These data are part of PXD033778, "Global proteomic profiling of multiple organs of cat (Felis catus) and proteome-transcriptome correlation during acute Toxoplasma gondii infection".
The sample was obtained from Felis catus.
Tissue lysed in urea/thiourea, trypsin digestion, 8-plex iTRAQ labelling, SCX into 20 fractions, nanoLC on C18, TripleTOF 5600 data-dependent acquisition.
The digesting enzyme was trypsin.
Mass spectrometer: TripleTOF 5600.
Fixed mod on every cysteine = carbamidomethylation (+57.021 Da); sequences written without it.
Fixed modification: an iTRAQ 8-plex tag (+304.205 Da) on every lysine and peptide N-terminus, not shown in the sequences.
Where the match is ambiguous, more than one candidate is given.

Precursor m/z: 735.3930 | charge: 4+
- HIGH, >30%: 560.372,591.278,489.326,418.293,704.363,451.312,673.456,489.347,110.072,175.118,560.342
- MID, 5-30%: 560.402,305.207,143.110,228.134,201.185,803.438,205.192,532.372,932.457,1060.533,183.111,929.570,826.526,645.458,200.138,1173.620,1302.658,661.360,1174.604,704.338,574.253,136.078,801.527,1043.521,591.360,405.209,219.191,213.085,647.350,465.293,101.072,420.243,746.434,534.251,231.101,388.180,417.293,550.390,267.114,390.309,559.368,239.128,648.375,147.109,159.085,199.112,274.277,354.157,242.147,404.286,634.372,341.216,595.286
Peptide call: LAALQQVQQQSHELQEVLGETER [99%]
PTMs: only the fixed ones
Theoretical neutral mass: 2937.5463 Da
Mass error: -1.1 ppm
From protein: V-type proton ATPase subunit a (TCIRG1, A0ABI8AJW3)
Protein's organism: Felis catus
Neutral mass: 2937.543 Da
Residues whose order the peaks leave open: V7-H12, T21-E22
Ions assigned:
mz,ion
175.118,y1
405.209,y3
534.251,y4
591.278,y5
704.363,y6
803.438,y7
932.457,y8
1060.533,y9
1173.620,y10
1302.658,y11
418.293,b1
489.326,b2
560.372,b3
673.456,b4
801.527,b5
929.570,b6
388.180,y3-NH3
574.253,y5-NH3
1043.521,y9-NH3
390.309,a1
532.372,a3
645.458,a4
200.138,QV-CO internal
228.134,QV internal
101.072,immonium Q
110.072,immonium H